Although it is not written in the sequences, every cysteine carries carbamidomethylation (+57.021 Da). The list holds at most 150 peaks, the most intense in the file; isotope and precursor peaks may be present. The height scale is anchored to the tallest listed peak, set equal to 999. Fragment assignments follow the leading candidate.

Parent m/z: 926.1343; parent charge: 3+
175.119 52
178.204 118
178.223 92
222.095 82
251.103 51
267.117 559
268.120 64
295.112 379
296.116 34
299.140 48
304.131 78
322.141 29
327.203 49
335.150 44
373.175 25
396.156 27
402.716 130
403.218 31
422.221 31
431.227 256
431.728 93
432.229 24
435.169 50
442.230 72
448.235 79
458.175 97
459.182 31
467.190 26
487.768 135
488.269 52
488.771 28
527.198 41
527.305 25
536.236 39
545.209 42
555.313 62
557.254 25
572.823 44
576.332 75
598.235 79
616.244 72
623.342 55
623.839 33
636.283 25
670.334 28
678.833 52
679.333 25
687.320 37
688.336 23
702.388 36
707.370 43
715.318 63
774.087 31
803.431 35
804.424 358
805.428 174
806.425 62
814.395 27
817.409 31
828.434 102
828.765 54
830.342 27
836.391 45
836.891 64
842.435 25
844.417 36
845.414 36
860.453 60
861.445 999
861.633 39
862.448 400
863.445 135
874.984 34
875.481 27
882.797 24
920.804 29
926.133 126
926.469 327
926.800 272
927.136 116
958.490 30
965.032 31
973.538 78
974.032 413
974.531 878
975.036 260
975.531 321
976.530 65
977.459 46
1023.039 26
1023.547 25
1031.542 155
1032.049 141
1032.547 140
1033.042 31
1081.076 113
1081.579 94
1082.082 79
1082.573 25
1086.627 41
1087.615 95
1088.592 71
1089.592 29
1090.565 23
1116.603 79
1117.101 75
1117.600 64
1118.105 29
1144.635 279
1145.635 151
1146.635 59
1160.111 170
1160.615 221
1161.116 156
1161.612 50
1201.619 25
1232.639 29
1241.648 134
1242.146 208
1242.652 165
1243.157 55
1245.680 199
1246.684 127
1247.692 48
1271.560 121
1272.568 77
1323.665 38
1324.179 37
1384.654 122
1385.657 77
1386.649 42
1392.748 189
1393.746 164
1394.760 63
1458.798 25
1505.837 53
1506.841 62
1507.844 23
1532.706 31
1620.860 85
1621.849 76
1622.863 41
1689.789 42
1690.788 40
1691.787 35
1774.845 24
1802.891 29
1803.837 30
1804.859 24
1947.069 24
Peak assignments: 175.119 (y1), 335.150 (y2), 448.235 (y3), 576.332 (y4), 707.370 (y5), 804.424 (y6), 402.716 (y6^2+), 861.445 (y7), 431.227 (y7^2+), 974.531 (y8), 487.768 (y8^2+), 1087.615 (y9), 1144.635 (y10), 572.823 (y10^2+), 1245.680 (y11), 623.342 (y11^2+), 1392.748 (y12), 1505.837 (y13), 1620.860 (y14), 874.984 (y15^2+), 1947.069 (y17), 974.032 (y17^2+), 1031.542 (y18^2+), 1081.076 (y19^2+), 1116.603 (y20^2+), 1160.111 (y21^2+), 1241.648 (y22^2+), 295.112 (b2), 458.175 (b3), 545.209 (b4), 616.244 (b5), 715.318 (b6), 830.342 (b7), 1271.560 (b11), 636.283 (b11^2+), 1384.654 (b12), 1689.789 (b15), 1802.891 (b16), 958.490 (b17^2+), 844.417 (y7-NH3), 965.032 (y17-H2O^2+), 1023.039 (y18-NH3^2+), 1232.639 (y22-H2O^2+), 527.198 (b4-H2O), 598.235 (b5-H2O), 836.391 (b15-H2O^2+), 836.891 (b15-NH3^2+), 267.117 (a2), 687.320 (a6), 926.133 (parent^3+), 251.103 (internal YS), 304.131 (internal YSA-H2O), 322.141 (internal YSA), 327.203 (internal PTK), 373.175 (internal SAVD), 442.230 (internal DPTK), 555.313 (internal PTKDI), 702.388 (internal PTKDIF), 268.120 (a2 isotope), 296.116 (b2 isotope), 403.218 (y6^2+ isotope), 431.728 (y7^2+ isotope), 432.229 (y7^2+ 2nd isotope), 459.182 (b3 isotope), 488.269 (y8^2+ isotope), 488.771 (y8^2+ 2nd isotope), 623.839 (y11^2+ isotope), 805.428 (y6 isotope), 806.425 (y6 2nd isotope), 845.414 (y7-NH3 isotope), 862.448 (y7 isotope), 863.445 (y7 2nd isotope), 875.481 (y15^2+ isotope), 926.469 (parent^3+ isotope), 926.800 (parent^3+ 2nd isotope), 927.136 (parent^3+ 3rd isotope), 975.531 (y8 isotope), 976.530 (y8 2nd isotope), 1023.547 (y18-NH3^2+ isotope), 1032.049 (y18^2+ isotope), 1032.547 (y18^2+ 2nd isotope), 1033.042 (y18^2+ 3rd isotope), 1081.579 (y19^2+ isotope), 1082.082 (y19^2+ 2nd isotope), 1117.101 (y20^2+ isotope), 1117.600 (y20^2+ 2nd isotope), 1118.105 (y20^2+ 3rd isotope), 1145.635 (y10 isotope), 1146.635 (y10 2nd isotope), 1160.615 (y21^2+ isotope), 1161.116 (y21^2+ 2nd isotope), 1161.612 (y21^2+ 3rd isotope), 1242.146 (y22^2+ isotope), 1242.652 (y22^2+ 2nd isotope), 1243.157 (y22^2+ 3rd isotope), 1246.684 (y11 isotope), 1247.692 (y11 2nd isotope), 1272.568 (b11 isotope), 1385.657 (b12 isotope), 1386.649 (b12 2nd isotope), 1393.746 (y12 isotope), 1394.760 (y12 2nd isotope), 1506.841 (y13 isotope), 1507.844 (y13 2nd isotope), 1621.849 (y14 isotope), 1622.863 (y14 2nd isotope), 1690.788 (b15 isotope), 1691.787 (b15 2nd isotope)
Best hit: MYYSAVDPTKDIFTGLIGPMKICR, 0.99
Modified residues: only the fixed ones; Chemical formula: C125H198N30O35S3; Matched intensity: 87%; Cleavages seen: 21 of 23; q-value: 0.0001; Order not fixed by the main ion series: M1-Y2, P8-T9

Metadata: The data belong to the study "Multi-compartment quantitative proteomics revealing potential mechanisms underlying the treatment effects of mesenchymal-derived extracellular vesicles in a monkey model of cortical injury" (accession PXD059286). The sample is from Macaca mulatta. Proteolysis: trypsin. The spectra come from Orbitrap Fusion Lumos, and fragmentation was by HCD.